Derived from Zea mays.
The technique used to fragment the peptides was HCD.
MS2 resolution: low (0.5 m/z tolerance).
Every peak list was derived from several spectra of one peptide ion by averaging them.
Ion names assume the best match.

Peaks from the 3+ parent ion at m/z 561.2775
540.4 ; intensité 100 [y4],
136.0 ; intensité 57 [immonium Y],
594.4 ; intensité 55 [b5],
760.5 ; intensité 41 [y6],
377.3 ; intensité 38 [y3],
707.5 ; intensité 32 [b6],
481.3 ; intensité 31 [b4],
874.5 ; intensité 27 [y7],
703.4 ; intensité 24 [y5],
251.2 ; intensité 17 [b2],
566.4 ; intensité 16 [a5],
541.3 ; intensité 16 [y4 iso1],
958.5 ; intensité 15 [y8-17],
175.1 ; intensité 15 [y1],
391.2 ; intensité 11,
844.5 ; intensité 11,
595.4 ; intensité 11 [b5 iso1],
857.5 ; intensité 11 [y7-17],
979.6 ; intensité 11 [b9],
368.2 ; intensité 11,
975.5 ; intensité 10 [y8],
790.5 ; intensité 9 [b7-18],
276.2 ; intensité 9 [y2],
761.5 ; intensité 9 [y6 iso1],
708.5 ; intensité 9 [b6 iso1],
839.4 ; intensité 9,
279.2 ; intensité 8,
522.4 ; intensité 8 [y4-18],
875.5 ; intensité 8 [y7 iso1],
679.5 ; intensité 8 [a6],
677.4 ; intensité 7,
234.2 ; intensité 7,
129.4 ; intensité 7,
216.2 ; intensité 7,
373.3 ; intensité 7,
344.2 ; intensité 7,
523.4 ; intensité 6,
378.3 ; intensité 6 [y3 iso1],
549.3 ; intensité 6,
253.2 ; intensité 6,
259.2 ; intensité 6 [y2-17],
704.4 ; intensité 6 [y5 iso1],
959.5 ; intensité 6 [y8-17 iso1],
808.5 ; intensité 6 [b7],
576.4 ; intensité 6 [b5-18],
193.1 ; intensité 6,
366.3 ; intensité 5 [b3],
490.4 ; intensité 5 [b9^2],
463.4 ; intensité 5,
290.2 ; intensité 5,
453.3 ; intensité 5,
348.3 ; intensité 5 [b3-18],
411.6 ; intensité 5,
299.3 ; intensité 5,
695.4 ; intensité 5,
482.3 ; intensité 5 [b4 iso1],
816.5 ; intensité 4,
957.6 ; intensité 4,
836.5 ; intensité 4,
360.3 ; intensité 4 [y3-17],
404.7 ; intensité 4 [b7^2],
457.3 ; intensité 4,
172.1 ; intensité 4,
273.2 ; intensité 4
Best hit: LHDDLLTNGYYTTR
P(correct): 0.99
Calculated mass: 1680.8107 Da | Order not shown by the fragments: L1-H2